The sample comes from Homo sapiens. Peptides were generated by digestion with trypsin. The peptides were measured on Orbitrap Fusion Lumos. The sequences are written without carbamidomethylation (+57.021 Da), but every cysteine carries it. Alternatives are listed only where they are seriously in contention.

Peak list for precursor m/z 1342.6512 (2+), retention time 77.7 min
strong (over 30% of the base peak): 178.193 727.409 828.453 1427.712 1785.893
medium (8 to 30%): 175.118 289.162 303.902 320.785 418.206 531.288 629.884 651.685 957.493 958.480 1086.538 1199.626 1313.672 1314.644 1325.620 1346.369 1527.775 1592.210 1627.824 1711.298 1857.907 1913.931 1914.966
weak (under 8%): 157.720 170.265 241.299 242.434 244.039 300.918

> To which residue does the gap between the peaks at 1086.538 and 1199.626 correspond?
The peaks are 113.088 apart, matching leucine or isoleucine (L/I) with residue mass 113.084.

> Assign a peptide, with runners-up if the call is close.
IIEDGDGAGAGTTVNNLEETPVIENR, 99%

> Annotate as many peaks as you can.
m/z 175.118: y1
m/z 289.162: y2
m/z 418.206: y3
m/z 531.288: y4
m/z 727.409: y6
m/z 828.453: y7
m/z 957.493: y8
m/z 1086.538: y9
m/z 1199.626: y10
m/z 1313.672: y11
m/z 1427.712: y12
m/z 1627.824: y14
m/z 1785.893: y16
m/z 1913.931: y18